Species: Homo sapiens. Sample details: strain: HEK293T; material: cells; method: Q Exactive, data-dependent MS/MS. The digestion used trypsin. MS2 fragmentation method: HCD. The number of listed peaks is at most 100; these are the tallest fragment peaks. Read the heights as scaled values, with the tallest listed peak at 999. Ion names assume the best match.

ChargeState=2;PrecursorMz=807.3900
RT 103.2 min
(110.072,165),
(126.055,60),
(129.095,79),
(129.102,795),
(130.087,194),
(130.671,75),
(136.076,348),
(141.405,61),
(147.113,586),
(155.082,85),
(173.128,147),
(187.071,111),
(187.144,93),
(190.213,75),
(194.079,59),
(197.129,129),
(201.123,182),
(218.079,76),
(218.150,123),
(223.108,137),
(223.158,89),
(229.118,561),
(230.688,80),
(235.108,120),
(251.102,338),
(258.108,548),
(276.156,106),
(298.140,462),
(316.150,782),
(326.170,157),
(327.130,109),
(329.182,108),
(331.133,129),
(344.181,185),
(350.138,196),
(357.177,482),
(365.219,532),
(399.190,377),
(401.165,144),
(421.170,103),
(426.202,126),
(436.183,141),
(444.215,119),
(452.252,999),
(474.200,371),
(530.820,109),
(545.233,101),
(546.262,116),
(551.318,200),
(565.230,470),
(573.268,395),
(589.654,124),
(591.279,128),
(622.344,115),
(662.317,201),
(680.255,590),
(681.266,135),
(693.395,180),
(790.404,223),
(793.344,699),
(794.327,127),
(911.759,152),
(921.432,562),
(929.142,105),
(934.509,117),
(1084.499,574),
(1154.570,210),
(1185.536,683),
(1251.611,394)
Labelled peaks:
147.11 y1 +K
276.16 y2 +E
436.18 y3 +C[+57.0215]
565.23 y4 +E
680.26 y5 +D
793.34 y6 +I
921.43 y7 +K
1084.50 y8 +Y
1185.54 y9 +T
229.12 b2 +LD
316.15 b3 +S
129.10 y1-H2O
130.09 y1-NH3
298.14 b3-H2O
201.12 a2
136.08 imm Y
Assignment: LDSLTYKIDEC[+57.0215]EK
Posterior probability: 0.99
Close rivals: nothing close
Modified residues: carbamidomethylation on C11
Molecular formula: C69H112N16O26S
Theoretical neutral mass: 1612.7654 Da
Mass error: +0.0 ppm
Protein: Chloride channel CLIC-like protein 1 (CLCC1, Q96S66)
Position in protein: 71-83